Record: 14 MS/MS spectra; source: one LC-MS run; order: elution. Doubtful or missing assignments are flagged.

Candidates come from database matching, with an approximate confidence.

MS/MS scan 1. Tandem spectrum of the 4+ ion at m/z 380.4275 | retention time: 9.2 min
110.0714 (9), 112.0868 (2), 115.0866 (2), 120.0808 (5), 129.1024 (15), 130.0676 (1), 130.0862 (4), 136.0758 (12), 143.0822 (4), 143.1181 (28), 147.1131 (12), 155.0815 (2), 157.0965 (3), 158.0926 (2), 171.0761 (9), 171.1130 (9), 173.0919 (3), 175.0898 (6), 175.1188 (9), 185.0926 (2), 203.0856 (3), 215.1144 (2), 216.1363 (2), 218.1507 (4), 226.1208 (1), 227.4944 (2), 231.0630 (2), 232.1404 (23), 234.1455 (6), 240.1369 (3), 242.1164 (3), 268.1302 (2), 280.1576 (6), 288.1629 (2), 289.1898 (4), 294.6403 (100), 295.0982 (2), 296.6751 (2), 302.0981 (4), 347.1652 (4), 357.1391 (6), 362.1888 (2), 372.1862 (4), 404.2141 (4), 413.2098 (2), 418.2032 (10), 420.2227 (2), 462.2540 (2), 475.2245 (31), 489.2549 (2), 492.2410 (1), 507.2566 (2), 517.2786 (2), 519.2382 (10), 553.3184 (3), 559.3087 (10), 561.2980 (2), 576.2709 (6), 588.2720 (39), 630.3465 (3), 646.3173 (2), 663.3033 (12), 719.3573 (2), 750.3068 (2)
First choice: KN(-17.03)HEEEMKEFSK
ID confidence: 30%
Competing matches: another sequence or form [70%]
Identified fragments:
- 110.0714: imm H
- 120.0808: imm F
- 129.1024: y1-H2O
- 130.0862: y1-NH3
- 147.1131: y1
- 216.1363: y2-H2O
- 226.1208: b2
- 234.1455: y2
- 492.2410: y4-H2O
- 750.3068: b6

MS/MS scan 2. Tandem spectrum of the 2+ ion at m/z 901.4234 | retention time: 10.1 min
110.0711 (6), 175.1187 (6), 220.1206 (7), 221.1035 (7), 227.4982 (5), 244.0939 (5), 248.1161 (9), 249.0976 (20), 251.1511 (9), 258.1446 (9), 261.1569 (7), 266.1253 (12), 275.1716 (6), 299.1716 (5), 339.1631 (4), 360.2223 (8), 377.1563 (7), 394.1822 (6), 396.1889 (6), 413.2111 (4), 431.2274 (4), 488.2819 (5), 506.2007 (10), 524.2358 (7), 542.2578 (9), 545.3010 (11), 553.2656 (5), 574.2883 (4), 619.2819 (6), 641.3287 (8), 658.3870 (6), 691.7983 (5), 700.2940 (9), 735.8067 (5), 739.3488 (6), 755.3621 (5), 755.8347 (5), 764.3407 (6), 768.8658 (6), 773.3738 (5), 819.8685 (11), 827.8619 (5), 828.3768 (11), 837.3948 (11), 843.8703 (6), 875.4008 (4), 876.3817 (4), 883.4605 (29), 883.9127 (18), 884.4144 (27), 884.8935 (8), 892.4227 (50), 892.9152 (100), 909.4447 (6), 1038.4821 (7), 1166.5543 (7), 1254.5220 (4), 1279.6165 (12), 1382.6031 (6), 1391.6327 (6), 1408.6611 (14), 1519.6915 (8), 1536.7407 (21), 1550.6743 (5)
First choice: QHQELQEQEVQQQK + a sodium ion in place of a proton (+21.982 Da) (site open)
ID confidence: 90%
Competing matches: none
Identified fragments:
- 110.0711: imm H
- 248.1161: b2-H2O
- 249.0976: b2-NH3
- 258.1446: y2-NH3
- 266.1253: b2
- 275.1716: y2
- 377.1563: b3-NH3
- 394.1822: b3
- 506.2007: b4-NH3
- 619.2819: b5-NH3
- 691.7983: b11-NH3^2
- 755.8347: b12-NH3^2
- 764.3407: b12^2
- 768.8658: y12^2
- 819.8685: b13-NH3^2
- 828.3768: b13^2
- 837.3948: y13^2
- 875.4008: b7-H2O
- 876.3817: b7-NH3
- 892.4227: p-H2O^2
- 892.9152: p-NH3^2
- 909.4447: y7
- 1038.4821: y8
- 1166.5543: y9
- 1254.5220: b10-NH3
- 1279.6165: y10
- 1382.6031: b11-NH3
- 1391.6327: y11-NH3
- 1408.6611: y11
- 1519.6915: y12-NH3
- 1536.7407: y12

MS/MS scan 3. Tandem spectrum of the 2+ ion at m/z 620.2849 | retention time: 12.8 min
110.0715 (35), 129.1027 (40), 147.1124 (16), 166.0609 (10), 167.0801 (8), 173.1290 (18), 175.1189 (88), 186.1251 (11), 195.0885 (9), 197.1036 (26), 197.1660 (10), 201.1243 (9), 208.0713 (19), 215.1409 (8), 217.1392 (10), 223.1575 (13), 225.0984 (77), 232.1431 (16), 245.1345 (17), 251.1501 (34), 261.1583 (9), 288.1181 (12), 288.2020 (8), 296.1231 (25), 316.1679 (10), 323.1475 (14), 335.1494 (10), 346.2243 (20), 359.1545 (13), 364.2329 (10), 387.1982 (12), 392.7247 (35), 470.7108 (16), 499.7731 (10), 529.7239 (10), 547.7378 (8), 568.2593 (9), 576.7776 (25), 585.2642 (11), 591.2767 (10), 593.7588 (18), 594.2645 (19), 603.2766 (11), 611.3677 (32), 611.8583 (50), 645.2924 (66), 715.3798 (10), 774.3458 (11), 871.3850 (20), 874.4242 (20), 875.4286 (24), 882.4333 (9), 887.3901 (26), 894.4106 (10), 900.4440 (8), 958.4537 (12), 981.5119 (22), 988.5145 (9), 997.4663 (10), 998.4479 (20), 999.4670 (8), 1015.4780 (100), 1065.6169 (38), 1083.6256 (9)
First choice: SHGQDYLVGNK and a sodium ion in place of a proton (+21.982 Da), position not fixed by the fragments
ID confidence: 90%
Competing matches: none
Identified fragments:
- 110.0715: imm H
- 129.1027: y1-H2O
- 147.1124: y1
- 197.1036: a2
- 225.0984: b2
- 261.1583: y2
- 323.1475: int. HGQ
- 568.2593: y10-NH3^2
- 576.7776: y10^2
- 958.4537: y8
- 997.4663: y9-H2O
- 998.4479: y9-NH3
- 1015.4780: y9

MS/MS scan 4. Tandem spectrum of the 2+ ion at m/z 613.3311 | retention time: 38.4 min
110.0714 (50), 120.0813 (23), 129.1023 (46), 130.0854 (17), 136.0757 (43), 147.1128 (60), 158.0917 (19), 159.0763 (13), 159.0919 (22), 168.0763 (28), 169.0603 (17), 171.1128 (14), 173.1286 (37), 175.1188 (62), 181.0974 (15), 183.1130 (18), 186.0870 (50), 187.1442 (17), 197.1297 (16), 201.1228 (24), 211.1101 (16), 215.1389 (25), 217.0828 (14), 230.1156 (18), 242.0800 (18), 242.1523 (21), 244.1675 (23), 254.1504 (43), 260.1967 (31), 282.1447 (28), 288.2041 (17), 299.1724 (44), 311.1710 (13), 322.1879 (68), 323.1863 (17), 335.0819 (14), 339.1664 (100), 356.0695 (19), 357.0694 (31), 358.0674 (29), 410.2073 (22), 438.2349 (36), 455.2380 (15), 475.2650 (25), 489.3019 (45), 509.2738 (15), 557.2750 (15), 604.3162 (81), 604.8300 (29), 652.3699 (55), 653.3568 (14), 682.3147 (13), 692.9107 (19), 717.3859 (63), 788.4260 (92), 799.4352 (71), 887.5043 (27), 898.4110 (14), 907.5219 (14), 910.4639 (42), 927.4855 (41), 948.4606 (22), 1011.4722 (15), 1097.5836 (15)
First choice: QGIQFYTQLK
ID confidence: 90%
Competing matches: none
Identified fragments:
- 120.0813: imm F
- 129.1023: y1-H2O
- 130.0854: y1-NH3
- 136.0757: imm Y
- 147.1128: y1
- 158.0917: a2
- 168.0763: b2-H2O
- 169.0603: b2-NH3
- 171.1128: int. GI
- 186.0870: b2
- 230.1156: int. TQ
- 260.1967: y2
- 282.1447: b3-NH3
- 299.1724: b3
- 410.2073: b4-NH3
- 489.3019: y4
- 557.2750: b5-NH3
- 652.3699: y5
- 799.4352: y6
- 910.4639: y7-NH3
- 927.4855: y7
- 948.4606: b8-H2O

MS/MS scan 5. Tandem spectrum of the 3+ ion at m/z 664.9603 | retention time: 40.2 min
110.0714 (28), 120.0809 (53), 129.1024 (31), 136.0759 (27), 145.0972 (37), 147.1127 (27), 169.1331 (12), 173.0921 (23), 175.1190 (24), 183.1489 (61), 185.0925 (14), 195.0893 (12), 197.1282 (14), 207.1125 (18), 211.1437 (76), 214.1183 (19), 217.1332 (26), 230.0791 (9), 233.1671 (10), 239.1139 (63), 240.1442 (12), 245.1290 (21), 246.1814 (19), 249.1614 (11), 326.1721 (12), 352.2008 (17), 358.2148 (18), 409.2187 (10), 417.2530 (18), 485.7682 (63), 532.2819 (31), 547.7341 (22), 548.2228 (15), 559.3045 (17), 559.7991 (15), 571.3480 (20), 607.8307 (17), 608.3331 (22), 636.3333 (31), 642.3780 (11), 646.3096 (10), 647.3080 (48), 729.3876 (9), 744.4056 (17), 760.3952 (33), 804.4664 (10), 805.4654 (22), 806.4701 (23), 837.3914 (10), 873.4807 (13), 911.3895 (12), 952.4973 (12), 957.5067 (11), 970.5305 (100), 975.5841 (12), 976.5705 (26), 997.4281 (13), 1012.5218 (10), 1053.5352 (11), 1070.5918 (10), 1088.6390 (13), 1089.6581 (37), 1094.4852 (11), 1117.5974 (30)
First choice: TANDAGYFDNEMAPVEVK with a sodium ion in place of a proton (+21.982 Da) (unlocalised)
ID confidence: 40%
Competing matches: another sequence or form [60%]
Identified fragments:
- 120.0809: imm F
- 129.1024: y1-H2O
- 136.0759: imm Y
- 145.0972: a2
- 147.1127: y1
- 173.0921: b2
- 246.1814: y2
- 571.3480: y5
- 642.3780: y6

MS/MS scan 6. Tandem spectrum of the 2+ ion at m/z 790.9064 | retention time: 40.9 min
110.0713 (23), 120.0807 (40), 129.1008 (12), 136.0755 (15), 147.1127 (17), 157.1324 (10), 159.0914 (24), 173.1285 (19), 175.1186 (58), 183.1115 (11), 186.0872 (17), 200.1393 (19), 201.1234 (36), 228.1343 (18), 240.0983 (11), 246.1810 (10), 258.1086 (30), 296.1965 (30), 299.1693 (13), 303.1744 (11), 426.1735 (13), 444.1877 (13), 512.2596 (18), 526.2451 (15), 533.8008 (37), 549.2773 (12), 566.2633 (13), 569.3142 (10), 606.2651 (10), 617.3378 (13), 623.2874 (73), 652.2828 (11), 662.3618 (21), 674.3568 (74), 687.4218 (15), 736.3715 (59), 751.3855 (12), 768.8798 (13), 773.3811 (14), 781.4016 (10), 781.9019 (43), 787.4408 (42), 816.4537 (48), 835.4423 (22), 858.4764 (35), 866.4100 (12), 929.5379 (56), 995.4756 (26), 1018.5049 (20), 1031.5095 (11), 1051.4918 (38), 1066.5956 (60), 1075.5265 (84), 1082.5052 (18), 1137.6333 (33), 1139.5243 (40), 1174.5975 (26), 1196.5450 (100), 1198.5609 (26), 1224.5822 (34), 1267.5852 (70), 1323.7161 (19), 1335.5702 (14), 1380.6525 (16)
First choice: EQWAHLEQLSAIR
ID confidence: 99%
Competing matches: none
Identified fragments:
- 110.0713: imm H
- 159.0914: imm W
- 175.1186: y1
- 240.0983: b2-H2O
- 258.1086: b2
- 426.1735: b3-H2O
- 444.1877: b3
- 533.8008: y9^2
- 569.3142: y10^2
- 652.2828: b5
- 662.3618: y11^2
- 687.4218: y6
- 781.9019: p-H2O^2
- 816.4537: y7
- 929.5379: y8
- 1066.5956: y9
- 1137.6333: y10
- 1323.7161: y11

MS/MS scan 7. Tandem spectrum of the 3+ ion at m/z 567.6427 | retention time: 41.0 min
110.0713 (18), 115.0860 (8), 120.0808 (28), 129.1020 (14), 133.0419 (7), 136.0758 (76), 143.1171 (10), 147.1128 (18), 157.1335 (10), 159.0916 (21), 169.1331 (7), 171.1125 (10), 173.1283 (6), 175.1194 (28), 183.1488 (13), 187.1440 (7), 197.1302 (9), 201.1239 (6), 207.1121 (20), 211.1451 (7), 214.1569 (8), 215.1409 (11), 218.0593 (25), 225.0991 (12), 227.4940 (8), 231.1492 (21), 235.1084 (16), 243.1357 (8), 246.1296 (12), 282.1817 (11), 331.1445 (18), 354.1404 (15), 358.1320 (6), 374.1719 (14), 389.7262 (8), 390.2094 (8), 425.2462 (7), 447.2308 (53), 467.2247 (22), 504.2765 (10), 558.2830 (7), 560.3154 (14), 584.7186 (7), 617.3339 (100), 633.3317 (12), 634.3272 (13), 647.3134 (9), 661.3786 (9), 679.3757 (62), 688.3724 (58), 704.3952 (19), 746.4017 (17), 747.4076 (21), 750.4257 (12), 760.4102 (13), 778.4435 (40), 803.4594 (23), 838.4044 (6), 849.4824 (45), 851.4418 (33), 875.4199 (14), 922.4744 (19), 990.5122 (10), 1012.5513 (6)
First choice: SHEIVLVAYAGLGSQR selected as M+1
ID confidence: 99%
Competing matches: none
Identified fragments:
- 110.0713: imm H
- 136.0758: imm Y
- 143.1171: int. VA-CO
- 171.1125: int. VA
- 175.1194: y1
- 207.1121: int. AY-CO
- 215.1409: int. EI-CO
- 225.0991: b2
- 235.1084: int. AY
- 243.1357: int. EI
- 354.1404: b3
- 389.7262: b7^2
- 390.2094: y3
- 425.2462: b8^2
- 447.2308: y4
- 467.2247: b4
- 560.3154: y5
- 617.3339: y6
- 679.3757: b6
- 688.3724: y7
- 778.4435: b7
- 849.4824: b8
- 851.4418: y8
- 922.4744: y9
- 1012.5513: b9

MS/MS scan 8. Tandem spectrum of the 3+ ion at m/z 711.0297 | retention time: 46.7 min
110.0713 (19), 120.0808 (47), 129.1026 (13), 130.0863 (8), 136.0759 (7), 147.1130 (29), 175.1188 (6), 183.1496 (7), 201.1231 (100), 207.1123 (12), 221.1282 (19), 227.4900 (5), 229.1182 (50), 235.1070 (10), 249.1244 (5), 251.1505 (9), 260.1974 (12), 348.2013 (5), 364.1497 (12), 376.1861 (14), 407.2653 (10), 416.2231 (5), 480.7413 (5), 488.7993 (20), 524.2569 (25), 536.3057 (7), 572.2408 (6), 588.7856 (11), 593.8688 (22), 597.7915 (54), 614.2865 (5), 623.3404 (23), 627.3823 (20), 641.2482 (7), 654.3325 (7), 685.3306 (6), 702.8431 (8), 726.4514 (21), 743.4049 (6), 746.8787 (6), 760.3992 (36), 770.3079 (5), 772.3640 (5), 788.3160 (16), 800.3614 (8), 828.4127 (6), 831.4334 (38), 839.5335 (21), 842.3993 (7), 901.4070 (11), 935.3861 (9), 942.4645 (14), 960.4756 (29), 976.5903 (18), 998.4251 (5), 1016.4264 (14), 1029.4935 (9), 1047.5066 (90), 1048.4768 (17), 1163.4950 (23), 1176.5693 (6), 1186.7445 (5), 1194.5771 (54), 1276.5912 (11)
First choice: no confident match

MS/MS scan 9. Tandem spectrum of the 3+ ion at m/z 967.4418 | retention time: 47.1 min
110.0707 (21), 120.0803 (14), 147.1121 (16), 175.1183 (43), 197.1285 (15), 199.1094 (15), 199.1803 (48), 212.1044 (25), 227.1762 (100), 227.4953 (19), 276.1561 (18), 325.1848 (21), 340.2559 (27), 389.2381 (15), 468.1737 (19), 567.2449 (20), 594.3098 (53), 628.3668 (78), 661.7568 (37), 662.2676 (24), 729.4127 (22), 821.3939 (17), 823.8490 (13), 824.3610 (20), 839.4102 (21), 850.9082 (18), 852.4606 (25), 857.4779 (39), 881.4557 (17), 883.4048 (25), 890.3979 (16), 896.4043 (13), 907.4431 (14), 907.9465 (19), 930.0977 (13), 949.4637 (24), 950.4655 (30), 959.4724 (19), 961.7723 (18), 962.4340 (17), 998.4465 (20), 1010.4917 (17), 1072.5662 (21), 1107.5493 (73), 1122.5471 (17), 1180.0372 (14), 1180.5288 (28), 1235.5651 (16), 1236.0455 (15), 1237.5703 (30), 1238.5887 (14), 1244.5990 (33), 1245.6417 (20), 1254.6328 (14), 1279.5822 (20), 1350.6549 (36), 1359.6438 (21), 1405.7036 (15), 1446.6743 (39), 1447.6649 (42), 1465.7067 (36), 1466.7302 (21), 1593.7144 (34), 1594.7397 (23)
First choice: LTQAQTFDYSEIPNFPESTVPGHAGR and a calcium ion in place of two protons (+37.947 Da), position not fixed by the fragments
ID confidence: 40%
Competing matches: another sequence or form [60%]
Identified fragments:
- 110.0707: imm H
- 120.0803: imm F
- 175.1183: y1
- 197.1285: b2-H2O
- 212.1044: y4-NH3^2
- 325.1848: b3-H2O
- 594.3098: y6
- 881.4557: y9
- 961.7723: p-NH3^3
- 998.4465: y18^2
- 1010.4917: y10
- 1107.5493: y11
- 1180.0372: y21^2
- 1180.5288: y21^2 13C
- 1254.6328: y12
- 1279.5822: y23^2
- 1350.6549: y13-H2O
- 1465.7067: y14

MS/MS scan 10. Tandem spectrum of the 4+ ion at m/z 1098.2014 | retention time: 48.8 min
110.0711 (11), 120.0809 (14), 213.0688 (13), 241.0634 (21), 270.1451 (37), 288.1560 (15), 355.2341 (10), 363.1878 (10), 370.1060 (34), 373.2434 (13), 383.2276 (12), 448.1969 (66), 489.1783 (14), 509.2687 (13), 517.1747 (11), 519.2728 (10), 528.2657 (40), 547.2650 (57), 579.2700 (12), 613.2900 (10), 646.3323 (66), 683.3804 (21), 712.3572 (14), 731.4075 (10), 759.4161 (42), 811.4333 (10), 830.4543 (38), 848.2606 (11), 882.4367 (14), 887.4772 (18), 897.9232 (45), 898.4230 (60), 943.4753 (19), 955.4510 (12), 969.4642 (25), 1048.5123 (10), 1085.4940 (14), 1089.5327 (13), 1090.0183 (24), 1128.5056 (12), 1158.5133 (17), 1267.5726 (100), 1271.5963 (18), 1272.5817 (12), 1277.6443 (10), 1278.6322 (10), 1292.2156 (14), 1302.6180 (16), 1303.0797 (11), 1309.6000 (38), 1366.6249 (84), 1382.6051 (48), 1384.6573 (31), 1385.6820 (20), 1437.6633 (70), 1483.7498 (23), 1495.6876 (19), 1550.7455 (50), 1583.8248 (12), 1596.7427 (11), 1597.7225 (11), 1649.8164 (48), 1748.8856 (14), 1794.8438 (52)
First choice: C(+39.99)PEFGNC(+57.02)C(+57.02)EDFESLC(+57.02)GHEGFSHSSDAITKEELQSVSEK
ID confidence: 40%
Competing matches: another sequence or form [60%]
Identified fragments:
- 110.0711: imm H
- 120.0809: imm F
- 213.0688: a2
- 241.0634: b2
- 363.1878: y3
- 370.1060: b3
- 489.1783: a4
- 517.1747: b4
- 731.4075: y13^2
- 848.2606: b7
- 1048.5123: y9
- 1090.0183: y20^2
- 1277.6443: y11

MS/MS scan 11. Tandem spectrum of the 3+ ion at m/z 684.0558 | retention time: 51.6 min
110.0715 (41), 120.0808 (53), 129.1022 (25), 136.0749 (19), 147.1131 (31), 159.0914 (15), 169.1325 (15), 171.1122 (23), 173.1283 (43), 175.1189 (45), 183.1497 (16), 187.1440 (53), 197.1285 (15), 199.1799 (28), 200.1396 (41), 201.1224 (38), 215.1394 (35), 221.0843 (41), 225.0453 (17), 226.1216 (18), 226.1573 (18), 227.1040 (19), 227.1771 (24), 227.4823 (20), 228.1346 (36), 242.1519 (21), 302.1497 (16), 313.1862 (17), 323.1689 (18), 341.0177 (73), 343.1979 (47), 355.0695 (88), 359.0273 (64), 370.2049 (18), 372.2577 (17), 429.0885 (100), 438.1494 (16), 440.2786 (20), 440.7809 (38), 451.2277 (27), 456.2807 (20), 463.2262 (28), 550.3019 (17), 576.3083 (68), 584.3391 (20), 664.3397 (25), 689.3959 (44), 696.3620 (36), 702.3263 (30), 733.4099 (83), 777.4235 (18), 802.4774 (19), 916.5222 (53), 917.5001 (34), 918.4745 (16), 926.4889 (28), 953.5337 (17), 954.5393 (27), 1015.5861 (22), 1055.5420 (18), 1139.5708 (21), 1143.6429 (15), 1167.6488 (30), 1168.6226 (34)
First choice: TIQLQPPQQVNLILSSNR selected as M+1
ID confidence: 99%
Competing matches: none
Identified fragments:
- 175.1189: y1
- 187.1440: a2
- 197.1285: b2-H2O
- 215.1394: b2
- 323.1689: int. QPP
- 343.1979: b3
- 451.2277: int. QPPQ
- 456.2807: b4
- 463.2262: y4
- 550.3019: int. PPQQV
- 576.3083: y5
- 584.3391: b5
- 664.3397: int. PPQQVN
- 689.3959: y6
- 733.4099: y13^2
- 802.4774: y7
- 916.5222: y8
- 1015.5861: y9
- 1143.6429: y10

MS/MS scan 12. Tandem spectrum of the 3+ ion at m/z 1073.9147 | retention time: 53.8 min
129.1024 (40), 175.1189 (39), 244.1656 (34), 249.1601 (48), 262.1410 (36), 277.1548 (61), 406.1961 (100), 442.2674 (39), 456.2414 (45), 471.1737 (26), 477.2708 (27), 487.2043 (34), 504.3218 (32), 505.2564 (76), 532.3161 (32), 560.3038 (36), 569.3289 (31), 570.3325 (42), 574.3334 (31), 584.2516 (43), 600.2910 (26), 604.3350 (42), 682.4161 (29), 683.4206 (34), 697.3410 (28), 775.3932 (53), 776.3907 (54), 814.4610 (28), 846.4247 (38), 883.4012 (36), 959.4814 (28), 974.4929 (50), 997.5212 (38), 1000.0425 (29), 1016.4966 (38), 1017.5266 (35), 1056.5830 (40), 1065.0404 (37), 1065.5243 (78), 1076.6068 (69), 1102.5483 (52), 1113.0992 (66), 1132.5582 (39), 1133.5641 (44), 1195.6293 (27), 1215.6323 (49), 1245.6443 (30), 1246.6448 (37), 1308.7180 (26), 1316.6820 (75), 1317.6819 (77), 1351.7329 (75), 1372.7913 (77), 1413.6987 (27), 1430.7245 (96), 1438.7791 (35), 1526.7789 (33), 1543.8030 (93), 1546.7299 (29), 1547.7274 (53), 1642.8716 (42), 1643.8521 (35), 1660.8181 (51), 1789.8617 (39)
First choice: none found

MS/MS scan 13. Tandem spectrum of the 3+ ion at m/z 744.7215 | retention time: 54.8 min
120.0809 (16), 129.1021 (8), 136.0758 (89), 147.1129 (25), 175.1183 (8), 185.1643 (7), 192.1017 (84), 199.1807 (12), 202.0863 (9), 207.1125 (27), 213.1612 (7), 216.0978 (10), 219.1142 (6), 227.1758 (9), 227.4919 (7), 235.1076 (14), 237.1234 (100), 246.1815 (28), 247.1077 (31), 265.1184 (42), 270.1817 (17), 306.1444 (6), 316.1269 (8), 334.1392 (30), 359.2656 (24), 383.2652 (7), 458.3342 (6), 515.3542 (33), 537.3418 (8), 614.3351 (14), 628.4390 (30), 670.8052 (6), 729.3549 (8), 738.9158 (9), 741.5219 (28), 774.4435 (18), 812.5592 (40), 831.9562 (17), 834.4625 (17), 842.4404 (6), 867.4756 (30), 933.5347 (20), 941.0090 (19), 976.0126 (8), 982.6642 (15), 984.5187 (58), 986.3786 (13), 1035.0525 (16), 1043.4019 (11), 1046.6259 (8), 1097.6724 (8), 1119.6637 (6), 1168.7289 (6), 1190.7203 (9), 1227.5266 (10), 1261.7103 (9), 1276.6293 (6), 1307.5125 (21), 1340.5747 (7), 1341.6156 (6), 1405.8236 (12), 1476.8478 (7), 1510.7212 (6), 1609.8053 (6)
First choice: YTSFADAASQADGLALIGVLVK, carrying a sodium ion in place of a proton (+21.982 Da) at an undetermined site
ID confidence: 90%
Competing matches: none
Identified fragments:
- 120.0809: imm F
- 129.1021: y1-H2O
- 136.0758: imm Y
- 147.1129: y1
- 185.1643: int. VL-CO
- 199.1807: int. LI-CO
- 207.1125: int. SF-CO
- 213.1612: int. VL
- 216.0978: int. SQ
- 219.1142: int. FA
- 227.1758: int. LI
- 235.1076: int. SF
- 237.1234: a2
- 246.1815: y2
- 247.1077: b2-H2O
- 265.1184: b2
- 270.1817: int. IGV
- 306.1444: int. SFA
- 334.1392: b3-H2O
- 359.2656: y3
- 383.2652: int. LIGV
- 458.3342: y4
- 515.3542: y5
- 628.4390: y6
- 738.9158: y15^2
- 741.5219: y7
- 774.4435: y16^2
- 812.5592: y8
- 831.9562: y17^2
- 867.4756: y18^2
- 941.0090: y19^2
- 976.0126: y20-NH3^2
- 982.6642: y10
- 984.5187: y20^2
- 1035.0525: y21^2
- 1119.6637: y11
- 1190.7203: y12
- 1307.5125: b13
- 1405.8236: y14
- 1476.8478: y15

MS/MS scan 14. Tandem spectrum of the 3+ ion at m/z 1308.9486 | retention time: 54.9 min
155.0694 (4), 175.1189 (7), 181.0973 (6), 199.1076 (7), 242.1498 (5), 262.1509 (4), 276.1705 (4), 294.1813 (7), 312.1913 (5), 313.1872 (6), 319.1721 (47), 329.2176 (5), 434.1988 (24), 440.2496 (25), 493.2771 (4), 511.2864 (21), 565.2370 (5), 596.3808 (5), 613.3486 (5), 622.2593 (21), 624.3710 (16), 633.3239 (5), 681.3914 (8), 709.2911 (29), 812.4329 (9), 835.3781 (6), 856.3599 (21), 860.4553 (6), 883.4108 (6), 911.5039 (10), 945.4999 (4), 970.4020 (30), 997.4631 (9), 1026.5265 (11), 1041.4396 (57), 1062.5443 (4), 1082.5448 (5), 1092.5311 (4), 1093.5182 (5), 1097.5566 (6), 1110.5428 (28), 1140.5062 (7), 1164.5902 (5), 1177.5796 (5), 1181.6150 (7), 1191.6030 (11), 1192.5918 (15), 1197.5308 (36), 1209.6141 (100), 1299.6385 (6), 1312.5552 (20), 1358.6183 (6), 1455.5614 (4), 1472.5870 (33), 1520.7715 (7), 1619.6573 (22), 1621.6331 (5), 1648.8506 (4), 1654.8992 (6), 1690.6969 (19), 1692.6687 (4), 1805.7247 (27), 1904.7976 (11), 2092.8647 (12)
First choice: FKVEESYNLVPTLQALGMVDAFC(+57.02)DGVANFSGMN(+0.98)GSR
ID confidence: 99%
Competing matches: none
Identified fragments:
- 175.1189: y1
- 181.0973: int. PT-H2O
- 199.1076: int. PT
- 242.1498: int. LQ
- 262.1509: y2
- 276.1705: b2
- 294.1813: int. PTL-H2O
- 312.1913: int. PTL
- 313.1872: int. LQA
- 319.1721: y3
- 434.1988: y4
- 440.2496: int. PTLQ
- 511.2864: int. PTLQA
- 565.2370: y5
- 622.2593: y6
- 624.3710: int. PTLQAL
- 633.3239: b5
- 709.2911: y7
- 856.3599: y8
- 860.4553: b15^2
- 883.4108: b7
- 945.4999: b17^2
- 970.4020: y9
- 997.4631: b8
- 1041.4396: y10
- 1082.5448: a9
- 1092.5311: b9-H2O
- 1093.5182: b9-NH3
- 1110.5428: b9
- 1140.5062: y11
- 1181.6150: a10
- 1191.6030: b10-H2O
- 1192.5918: b10-NH3
- 1197.5308: y12
- 1209.6141: b10
- 1312.5552: y13
- 1358.6183: y26^2
- 1455.5614: y14-NH3
- 1472.5870: y14
- 1619.6573: y15
- 1648.8506: b14
- 1690.6969: y16
- 1805.7247: y17
- 1904.7976: y18
- 2092.8647: y20

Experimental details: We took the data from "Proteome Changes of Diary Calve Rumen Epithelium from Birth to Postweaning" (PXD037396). Species of origin: Bos taurus. Conditions of this sample: strain: Holstein; material: rumen epithelium. Digest: trypsin. MS instrument: Q Exactive HF | fragmentation: HCD.